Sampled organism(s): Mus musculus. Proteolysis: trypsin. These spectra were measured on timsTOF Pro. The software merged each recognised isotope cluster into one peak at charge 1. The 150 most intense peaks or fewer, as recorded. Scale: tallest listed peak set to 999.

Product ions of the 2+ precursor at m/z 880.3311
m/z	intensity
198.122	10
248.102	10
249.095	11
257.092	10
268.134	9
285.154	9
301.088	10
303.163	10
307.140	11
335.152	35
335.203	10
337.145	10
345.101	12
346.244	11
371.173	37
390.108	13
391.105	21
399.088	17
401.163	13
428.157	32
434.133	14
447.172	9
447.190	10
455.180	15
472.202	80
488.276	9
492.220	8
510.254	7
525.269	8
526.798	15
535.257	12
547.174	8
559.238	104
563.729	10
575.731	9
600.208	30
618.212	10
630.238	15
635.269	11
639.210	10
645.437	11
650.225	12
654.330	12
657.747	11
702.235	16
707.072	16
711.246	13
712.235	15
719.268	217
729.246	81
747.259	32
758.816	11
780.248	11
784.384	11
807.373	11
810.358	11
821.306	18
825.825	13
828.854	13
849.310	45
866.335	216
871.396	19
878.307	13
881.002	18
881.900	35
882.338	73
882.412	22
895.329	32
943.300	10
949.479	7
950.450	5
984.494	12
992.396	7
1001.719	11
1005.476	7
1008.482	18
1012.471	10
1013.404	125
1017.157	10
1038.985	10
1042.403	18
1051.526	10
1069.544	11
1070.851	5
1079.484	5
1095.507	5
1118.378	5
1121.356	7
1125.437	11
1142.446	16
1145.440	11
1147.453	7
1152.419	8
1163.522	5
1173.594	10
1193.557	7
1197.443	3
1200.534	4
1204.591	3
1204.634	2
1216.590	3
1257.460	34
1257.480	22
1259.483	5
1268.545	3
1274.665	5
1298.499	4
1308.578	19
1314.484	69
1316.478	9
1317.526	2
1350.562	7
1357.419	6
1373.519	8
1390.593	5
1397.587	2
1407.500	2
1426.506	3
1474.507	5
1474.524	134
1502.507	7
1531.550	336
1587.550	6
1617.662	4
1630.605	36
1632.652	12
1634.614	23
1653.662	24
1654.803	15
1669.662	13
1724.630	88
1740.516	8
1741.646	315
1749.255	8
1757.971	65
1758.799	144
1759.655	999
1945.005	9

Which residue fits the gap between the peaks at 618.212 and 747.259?
Between the peaks lies a gap of 129.047, matching glutamate (E), for which the residue mass is 129.043.

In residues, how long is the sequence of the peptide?
It contains 14 residues.

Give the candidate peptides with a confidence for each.
EVGC(+57.02)GDEFFC(+57.02)SHC(+57.02)R, probability 0.99

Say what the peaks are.
y2 = 335.152 | y3 = 472.202 | y4 = 559.238 | y5 = 719.268 | y6 = 866.335 | y7 = 1013.404 | y8 = 1142.446 | y9 = 1257.480 | y10 = 1314.484 | y10++ = 657.747 | y11 = 1474.524 | y12 = 1531.550 | y13 = 1630.605 | b6 = 618.212 | b7 = 747.259 | y3-NH3 = 455.180 | y5-NH3 = 702.235 | y6-NH3 = 849.310 | y8-NH3 = 1125.437 | b4-H2O = 428.157 | b6-H2O = 600.208 | b7-H2O = 729.246 | b12-H2O = 1407.500 | p = 1759.655 | internal GC(+57.02)GD = 390.108